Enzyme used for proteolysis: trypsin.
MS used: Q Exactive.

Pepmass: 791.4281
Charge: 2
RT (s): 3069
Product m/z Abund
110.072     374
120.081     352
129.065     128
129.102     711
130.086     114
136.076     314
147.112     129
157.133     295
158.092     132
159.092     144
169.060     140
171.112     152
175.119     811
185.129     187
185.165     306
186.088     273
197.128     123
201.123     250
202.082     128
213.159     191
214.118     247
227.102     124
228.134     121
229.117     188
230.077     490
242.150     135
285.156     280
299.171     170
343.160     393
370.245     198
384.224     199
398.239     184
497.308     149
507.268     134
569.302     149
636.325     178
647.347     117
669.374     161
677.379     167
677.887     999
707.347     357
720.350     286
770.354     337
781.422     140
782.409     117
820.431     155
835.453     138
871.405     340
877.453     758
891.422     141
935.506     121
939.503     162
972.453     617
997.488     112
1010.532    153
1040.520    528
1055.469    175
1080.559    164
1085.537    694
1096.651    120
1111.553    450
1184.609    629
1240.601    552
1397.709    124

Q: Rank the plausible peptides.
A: AIGGVVLTTGGYGFNR (confidence 90%)

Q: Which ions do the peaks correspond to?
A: immonium F (120.081) | immonium Y (136.076) | a2 (157.133) | y1-17 (158.092) | y1 (175.119) | b2 (185.129) | internal-GGV (214.118) | internal-IGG (228.134) | b3 (242.150) | b4 (299.171) | a5 (370.245) | b5 (398.239) | b6 (497.308) | y7 (770.354) | prec-18(2+) (782.409) | y8 (871.405) | y9 (972.453) | y10 (1085.537) | y11 (1184.609) | y14 (1397.709)
Probable second peptide in the scan: NDIEAYGIAEFNAR, charge 2, m/z 791.88; its peaks: b2 (230.077) | b3 (343.160) | y4 (507.268) | y6 (707.347) | y7 (820.431) | y8 (877.453) | y9 (1040.520) | y10 (1111.553) | y11 (1240.601)